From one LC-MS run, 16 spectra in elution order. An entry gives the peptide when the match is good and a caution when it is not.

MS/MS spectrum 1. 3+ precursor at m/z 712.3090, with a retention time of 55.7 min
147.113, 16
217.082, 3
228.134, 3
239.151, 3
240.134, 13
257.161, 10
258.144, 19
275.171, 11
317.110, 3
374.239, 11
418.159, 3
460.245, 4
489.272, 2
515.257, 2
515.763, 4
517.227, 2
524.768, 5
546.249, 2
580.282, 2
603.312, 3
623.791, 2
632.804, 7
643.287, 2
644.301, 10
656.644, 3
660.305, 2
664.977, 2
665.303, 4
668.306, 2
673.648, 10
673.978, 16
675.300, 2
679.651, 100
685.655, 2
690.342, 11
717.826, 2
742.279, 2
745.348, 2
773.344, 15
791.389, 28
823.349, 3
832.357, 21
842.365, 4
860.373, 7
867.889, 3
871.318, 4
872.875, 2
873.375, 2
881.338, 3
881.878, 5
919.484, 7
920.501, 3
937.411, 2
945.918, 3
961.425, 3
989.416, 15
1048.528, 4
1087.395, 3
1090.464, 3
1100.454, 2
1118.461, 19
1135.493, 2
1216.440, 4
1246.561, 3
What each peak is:
147.113  y1 +K
275.171  y2 +Q
374.239  y3 +V
489.272  y4 +D
603.312  y5 +N
690.342  y6 +S
791.389  y7 +T
919.484  y8 +K
460.245  y8^2
1048.528  y9 +E
524.768  y9^2
632.804  y11^2 +SE
656.644  y17^3
742.279  b6
871.318  b7 +E
1087.395  b9 +SE
1216.440  b10 +E
881.338  b15^2
257.161  y2-H2O
258.144  y2-NH3
515.763  y9-H2O^2
580.282  y10-H2O^2
515.257  b5-H3PO4
644.301  b6-H3PO4
773.344  b7-H3PO4
860.373  b8-H3PO4
989.416  b9-H3PO4
1118.461  b10-H3PO4
1246.561  b11-H3PO4
717.826  b13-H3PO4^2
832.357  b15-H3PO4^2
945.918  b17-H3PO4^2
679.651  p-H3PO4^3
217.082  internal ES
228.134  internal VQ
317.110  internal SND
418.159  internal TSND
Leading candidate: S(ph)RTSTEESEEKTSNDVQK 35%; or SRTS(ph)TEESEEKTSNDVQK 30%; or SRT(ph)STEESEEKTSNDVQK 15%; or SRTST(ph)EESEEKTSNDVQK 15%
Protein's organism: Caenorhabditis elegans

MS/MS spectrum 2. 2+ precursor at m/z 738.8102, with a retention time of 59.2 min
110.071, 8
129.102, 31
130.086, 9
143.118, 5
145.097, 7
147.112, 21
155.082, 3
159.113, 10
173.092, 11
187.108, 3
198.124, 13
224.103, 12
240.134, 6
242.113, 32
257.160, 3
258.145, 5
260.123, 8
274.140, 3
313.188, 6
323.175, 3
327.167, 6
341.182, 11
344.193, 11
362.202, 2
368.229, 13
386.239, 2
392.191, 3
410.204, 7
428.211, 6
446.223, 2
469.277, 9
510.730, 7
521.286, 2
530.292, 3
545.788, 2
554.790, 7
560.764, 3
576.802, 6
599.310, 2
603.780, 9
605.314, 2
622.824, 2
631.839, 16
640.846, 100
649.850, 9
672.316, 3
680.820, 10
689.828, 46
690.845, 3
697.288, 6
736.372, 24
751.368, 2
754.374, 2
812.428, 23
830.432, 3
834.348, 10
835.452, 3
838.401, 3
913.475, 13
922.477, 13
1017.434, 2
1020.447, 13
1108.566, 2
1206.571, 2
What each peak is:
147.112  y1 +K
362.202  y3 +SQ
173.092  b2 +AT
260.123  b3 +S
446.223  b5 +VS
129.102  y1-H2O
130.086  y1-NH3
257.160  y2-H2O
258.145  y2-NH3
344.193  y3-H2O
530.292  y5-H3PO4
697.288  y6-H3PO4
834.348  y7-H3PO4
1020.447  y9-H3PO4
510.730  y9-H3PO4^2
603.780  y11-H3PO4^2
155.082  b2-H2O
242.113  b3-H2O
341.182  b4-H2O
428.211  b5-H2O
751.368  b8-H3PO4
1017.434  b10-H3PO4
145.097  a2
274.140  internal SVS
110.071  H immonium
Leading candidate: ATSVSVHS(ph)S(ph)VSQK 70%; or ATSVSVHS(ph)SVS(ph)QK 20%; or ATSVS(ph)VHSS(ph)VSQK 5%
Protein's organism: Caenorhabditis elegans

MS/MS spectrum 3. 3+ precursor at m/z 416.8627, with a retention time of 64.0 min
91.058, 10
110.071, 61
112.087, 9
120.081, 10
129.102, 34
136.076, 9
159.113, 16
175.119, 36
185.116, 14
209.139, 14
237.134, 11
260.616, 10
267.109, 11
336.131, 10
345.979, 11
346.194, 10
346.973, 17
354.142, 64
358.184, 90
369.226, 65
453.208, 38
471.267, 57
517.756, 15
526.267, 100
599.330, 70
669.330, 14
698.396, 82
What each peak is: none made
Leading candidate: not identified

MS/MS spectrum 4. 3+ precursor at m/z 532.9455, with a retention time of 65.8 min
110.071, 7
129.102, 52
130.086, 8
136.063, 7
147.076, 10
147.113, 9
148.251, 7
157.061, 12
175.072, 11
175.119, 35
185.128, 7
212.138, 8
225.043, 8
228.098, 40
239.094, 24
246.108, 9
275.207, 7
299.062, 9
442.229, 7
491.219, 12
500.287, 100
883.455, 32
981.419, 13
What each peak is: none made
Leading candidate: none found

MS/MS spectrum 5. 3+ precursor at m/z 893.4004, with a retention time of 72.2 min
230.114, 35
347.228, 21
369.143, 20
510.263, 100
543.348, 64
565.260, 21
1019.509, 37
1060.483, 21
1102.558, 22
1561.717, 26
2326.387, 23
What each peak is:
347.228  y3 +TVK
543.348  y5 +PV
1019.509  y9
510.263  y9^2
230.114  b2 +TQ
1060.483  b10
1102.558  y10-H3PO4
565.260  b11-H2O^2
1561.717  b15-H3PO4
Leading candidate: TQQSDKDASVSETTT(ph)PPTT(ph)PVTVK 35%; or TQQSDKDASVS(ph)ETTTPPTT(ph)PVTVK 15%; or TQQSDKDASVSETTT(ph)PPT(ph)TPVTVK 10%; or TQQSDKDASVSET(ph)TTPPTT(ph)PVTVK 5%; or none of these 35%

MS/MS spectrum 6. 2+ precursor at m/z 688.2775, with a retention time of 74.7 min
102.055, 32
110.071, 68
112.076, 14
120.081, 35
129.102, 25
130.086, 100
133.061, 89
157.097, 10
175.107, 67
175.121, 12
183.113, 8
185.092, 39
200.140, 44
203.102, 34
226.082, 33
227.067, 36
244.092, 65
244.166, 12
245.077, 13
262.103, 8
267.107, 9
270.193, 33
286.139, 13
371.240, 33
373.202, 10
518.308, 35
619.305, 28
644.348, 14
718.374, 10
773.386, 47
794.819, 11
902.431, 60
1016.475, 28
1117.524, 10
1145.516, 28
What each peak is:
133.061  y1 +N
262.103  y2 +E
270.193  b2 +RI
371.240  b3 +T
518.308  b4 +F
244.092  y2-H2O
245.077  y2-NH3
644.348  b6-H3PO4
773.386  b7-H3PO4
902.431  b8-H3PO4
1016.475  b9-H3PO4
1145.516  b10-H3PO4
102.055  E immonium
120.081  F immonium
Leading candidate: RITFGS(ph)EENEN 98%
Intensity explained: 47%; Protein's organism: Caenorhabditis elegans

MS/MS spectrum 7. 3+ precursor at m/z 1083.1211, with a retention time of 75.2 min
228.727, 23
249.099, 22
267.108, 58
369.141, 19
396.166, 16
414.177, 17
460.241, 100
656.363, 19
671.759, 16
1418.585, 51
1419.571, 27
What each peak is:
460.241  y4
656.363  y6 +PV
267.108  b2 +EH
414.177  b3 +F
249.099  b2-H2O
396.166  b3-H2O
671.759  b11-H2O^2
Leading candidate: EHFEPEDDHSHVVGSQEYSASGS(ph)PVPSEK 20%; or EHFEPEDDHS(ph)HVVGSQEYSASGSPVPSEK 15%; or EHFEPEDDHSHVVGSQEYSAS(ph)GSPVPSEK 5%; or EHFEPEDDHSHVVGSQEY(ph)SASGSPVPSEK 5%; or none of these 55%

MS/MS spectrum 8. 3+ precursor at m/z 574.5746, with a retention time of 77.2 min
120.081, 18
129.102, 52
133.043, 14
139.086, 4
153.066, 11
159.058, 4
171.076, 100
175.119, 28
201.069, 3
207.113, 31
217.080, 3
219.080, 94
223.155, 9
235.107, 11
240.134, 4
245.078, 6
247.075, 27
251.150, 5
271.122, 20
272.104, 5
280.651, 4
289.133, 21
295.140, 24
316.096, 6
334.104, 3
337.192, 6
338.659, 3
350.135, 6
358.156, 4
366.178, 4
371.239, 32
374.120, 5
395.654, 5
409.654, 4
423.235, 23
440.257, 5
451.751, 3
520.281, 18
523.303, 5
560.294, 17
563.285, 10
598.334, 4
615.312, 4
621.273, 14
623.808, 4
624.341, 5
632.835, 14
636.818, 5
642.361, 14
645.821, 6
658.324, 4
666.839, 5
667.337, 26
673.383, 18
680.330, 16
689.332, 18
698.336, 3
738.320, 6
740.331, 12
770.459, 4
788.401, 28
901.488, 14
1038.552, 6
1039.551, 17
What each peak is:
175.119  y1 +R
371.239  y3 +PV
740.331  y6 +TTS(ph)
621.273  y10^2
738.320  y12^2 +SF
247.075  b2 +DM
334.104  b3 +S
440.257  y4-H3PO4
642.361  y6-H3PO4
770.459  y7-H3PO4
645.821  y11-H3PO4^2
689.332  y12-H3PO4^2
316.096  b3-H2O
219.080  a2
350.135  internal SFD
374.120  internal DEE
120.081  F immonium
Leading candidate: DMSFDEEKTTS(ph)PVR 95%
Intensity explained: 33%; Protein's organism: Caenorhabditis elegans

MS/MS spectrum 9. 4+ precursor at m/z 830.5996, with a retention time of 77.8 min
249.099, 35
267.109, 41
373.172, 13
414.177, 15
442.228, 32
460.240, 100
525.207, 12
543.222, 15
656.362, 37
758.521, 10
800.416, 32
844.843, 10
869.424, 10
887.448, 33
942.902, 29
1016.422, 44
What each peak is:
460.240  y4
656.362  y6 +PV
800.416  y8 +GS
887.448  y9 +S
267.109  b2 +EH
414.177  b3 +F
543.222  b4 +E
1016.422  b17^2
442.228  y4-H2O
249.099  b2-H2O
525.207  b4-H2O
942.902  b16-H2O^2
Leading candidate: EHFEPEDDHSHVVESQEYS(ph)ASGSPVPSEK 50%; or EHFEPEDDHSHVVESQEY(ph)SASGSPVPSEK 15%; or EHFEPEDDHS(ph)HVVESQEYSASGSPVPSEK 10%; or EHFEPEDDHSHVVES(ph)QEYSASGSPVPSEK 5%; or none of these 20%
Protein's organism: Caenorhabditis elegans

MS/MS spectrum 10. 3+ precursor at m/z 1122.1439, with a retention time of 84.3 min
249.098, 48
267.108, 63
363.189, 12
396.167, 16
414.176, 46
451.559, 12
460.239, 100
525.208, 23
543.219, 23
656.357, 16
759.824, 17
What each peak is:
363.189  y3 +SEK
460.239  y4 +P
656.357  y6 +PV
267.108  b2 +EH
414.176  b3 +F
543.219  b4 +E
759.824  b13^2
249.098  b2-H2O
396.167  b3-H2O
525.208  b4-H2O
Leading candidate: EHFEPEDDHSPVVQTQEYSASES(ph)PVPSEK 50%; or EHFEPEDDHSPVVQTQEYSAS(ph)ESPVPSEK 15%; or EHFEPEDDHSPVVQTQEYS(ph)ASESPVPSEK 10%; or EHFEPEDDHS(ph)PVVQTQEYSASESPVPSEK 5%; or none of these 20%

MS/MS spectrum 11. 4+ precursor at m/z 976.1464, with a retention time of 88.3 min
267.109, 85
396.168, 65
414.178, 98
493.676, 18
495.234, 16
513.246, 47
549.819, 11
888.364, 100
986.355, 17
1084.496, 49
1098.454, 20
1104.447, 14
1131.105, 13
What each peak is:
986.355  y8
493.676  y8^2
267.109  b2 +EH
414.178  b3 +F
513.246  b4 +V
1084.496  y10-H3PO4
396.168  b3-H2O
495.234  b4-H2O
Leading candidate: EHFVPDDEIDSEHMNESDKYASGSPVPSEEDS(ph)SR 20%; or EHFVPDDEIDSEHMNESDKYASGSPVPSEEDSS(ph)R 20%; or EHFVPDDEIDSEHMNESDKYASGSPVPS(ph)EEDSSR 15%; or none of these 45%

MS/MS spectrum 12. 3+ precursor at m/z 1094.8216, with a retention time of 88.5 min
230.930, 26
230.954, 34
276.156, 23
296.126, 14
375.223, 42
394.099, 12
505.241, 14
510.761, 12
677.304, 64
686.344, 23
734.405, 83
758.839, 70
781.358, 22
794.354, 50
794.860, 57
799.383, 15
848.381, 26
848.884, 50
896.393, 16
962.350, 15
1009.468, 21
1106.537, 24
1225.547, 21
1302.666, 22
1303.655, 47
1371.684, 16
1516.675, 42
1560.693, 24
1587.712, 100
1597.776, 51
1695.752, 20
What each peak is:
276.156  y2 +EK
375.223  y3 +V
734.405  y6 +PYV
1106.537  y9 +EQD
1302.666  y11 +PV
1695.752  y14 +PES(ph)
848.381  y14^2
781.358  b7
896.393  b8 +D
1009.468  b9 +I
505.241  b9^2
1225.547  b11 +SE
677.304  b12^2 +Q
1516.675  b13 +Y
758.839  b13^2
1587.712  b14 +A
794.354  b14^2
1371.684  y12-H3PO4
686.344  y12-H3PO4^2
1597.776  y14-H3PO4
799.383  y14-H3PO4^2
394.099  internal PES(ph)
794.860  b14^2 iso1
848.884  y14^2 iso1
Leading candidate: SRSPSEHDISEQYAPES(ph)PVEQDPYVVEK 90%
Intensity explained: 84%; Protein's organism: Caenorhabditis elegans

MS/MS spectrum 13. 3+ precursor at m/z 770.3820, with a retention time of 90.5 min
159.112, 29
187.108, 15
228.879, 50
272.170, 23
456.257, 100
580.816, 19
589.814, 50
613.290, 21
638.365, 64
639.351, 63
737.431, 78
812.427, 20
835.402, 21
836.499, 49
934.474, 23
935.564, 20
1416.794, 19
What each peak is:
272.170  y2 +PR
456.257  y4 +PS
835.402  y7 +VIS(ph)
934.474  y8 +V
187.108  b2 +SV
613.290  b6
812.427  b8 +AK
638.365  y6-H3PO4
737.431  y7-H3PO4
836.499  y8-H3PO4
935.564  y9-H3PO4
589.814  b12-H3PO4^2
639.351  b13-H3PO4^2
159.112  a2
Leading candidate: SVSTHTAKS(ph)PSLVVVIS(ph)PSPR 70%; or SVSTHTAKSPS(ph)LVVVIS(ph)PSPR 15%; or none of these 15%
Protein's organism: Caenorhabditis elegans

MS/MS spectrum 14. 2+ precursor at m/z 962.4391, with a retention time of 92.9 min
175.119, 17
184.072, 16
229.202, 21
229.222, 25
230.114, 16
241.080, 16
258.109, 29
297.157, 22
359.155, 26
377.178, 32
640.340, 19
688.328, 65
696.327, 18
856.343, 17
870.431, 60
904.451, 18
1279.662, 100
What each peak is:
175.119  y1 +R
377.178  y3 +SD
688.328  y6 +PVD
258.109  b2 +QE
359.155  b3 +T
870.431  y8-H3PO4
1279.662  y12-H3PO4
640.340  y12-H3PO4^2
241.080  b2-NH3
230.114  a2
297.157  internal PQA
Leading candidate: QETSTPQAILS(ph)PVDSDR 90%
Intensity explained: 78%; Protein's organism: Caenorhabditis elegans

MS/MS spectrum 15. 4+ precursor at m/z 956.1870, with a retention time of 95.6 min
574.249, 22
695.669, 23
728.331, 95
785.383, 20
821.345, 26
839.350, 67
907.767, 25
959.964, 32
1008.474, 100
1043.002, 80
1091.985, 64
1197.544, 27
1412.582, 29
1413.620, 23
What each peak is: none made
Leading candidate: unassigned

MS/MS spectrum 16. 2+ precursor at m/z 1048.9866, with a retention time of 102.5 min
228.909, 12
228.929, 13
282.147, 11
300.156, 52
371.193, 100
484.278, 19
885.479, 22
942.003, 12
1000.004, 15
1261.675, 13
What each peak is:
885.479  y8
300.156  b3 +(ac)-ASV
371.193  b4 +A
484.278  b5 +I
1261.675  y12-H3PO4
282.147  b3-H2O
1000.004  p-H3PO4^2
Leading candidate: (ac)-ASVAISS(ph)PPLS(ph)PLGNNKDK 65%; or (ac)-ASVAIS(ph)SPPLS(ph)PLGNNKDK 20%; or none of these 15%
Protein's organism: Caenorhabditis elegans

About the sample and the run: Taxonomy: Caenorhabditis elegans. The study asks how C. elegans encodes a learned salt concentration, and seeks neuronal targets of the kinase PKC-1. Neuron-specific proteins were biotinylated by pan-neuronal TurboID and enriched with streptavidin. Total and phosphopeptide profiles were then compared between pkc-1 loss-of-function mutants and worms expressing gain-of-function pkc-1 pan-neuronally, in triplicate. Sample details: material: whole animals, neuronal proteins labelled by TurboID; genotype: pan-neuronal pkc-1(A160E) gain of function; pan-neuronal TurboID; time: young adult; extract: streptavidin-enriched proteins, phosphopeptides. The protein sample was treated with trypsin for digestion. These are HCD spectra acquired on Q Exactive HF.